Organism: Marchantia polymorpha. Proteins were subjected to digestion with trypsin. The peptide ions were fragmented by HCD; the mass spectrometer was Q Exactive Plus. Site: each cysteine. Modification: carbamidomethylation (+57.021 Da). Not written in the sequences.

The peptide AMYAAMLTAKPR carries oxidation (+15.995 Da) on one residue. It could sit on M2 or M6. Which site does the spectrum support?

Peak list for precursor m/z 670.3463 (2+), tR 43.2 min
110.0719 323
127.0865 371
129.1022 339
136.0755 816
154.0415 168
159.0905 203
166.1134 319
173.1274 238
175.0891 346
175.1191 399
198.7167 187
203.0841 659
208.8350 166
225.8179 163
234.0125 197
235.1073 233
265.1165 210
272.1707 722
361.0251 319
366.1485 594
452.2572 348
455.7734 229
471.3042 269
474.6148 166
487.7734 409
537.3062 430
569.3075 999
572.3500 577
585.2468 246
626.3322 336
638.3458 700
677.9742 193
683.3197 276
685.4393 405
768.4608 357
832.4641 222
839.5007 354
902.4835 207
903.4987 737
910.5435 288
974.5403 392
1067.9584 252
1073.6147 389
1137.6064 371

Localization to M6 is in line with b2 at 203.0841, y10++ at 569.3075 and y8 at 903.4987; localization to M2 is not. Result: site M6, AMYAAM[+15.9949]LTAKPR.

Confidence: high, 99%
Ions assigned: [(175.1191, "y1 +R"), (272.1707, "y2 +P"), (471.3042, "y4 +AK"), (572.3500, "y5 +T"), (685.4393, "y6 +L"), (832.4641, "y7 +M[+15.9949]"), (903.4987, "y8 +A"), (452.2572, "y8++"), (974.5403, "y9 +A"), (487.7734, "y9++"), (1137.6064, "y10 +Y"), (569.3075, "y10++"), (203.0841, "b2 +AM"), (366.1485, "b3 +Y"), (910.5435, "y9-CH4SO"), (455.7734, "y9-CH4SO++"), (1073.6147, "y10-CH4SO"), (537.3062, "y10-CH4SO++"), (175.0891, "a2"), (638.3458, "precursor-CH4SO++"), (235.1073, "int(YA)"), (136.0755, "Imm-Y")]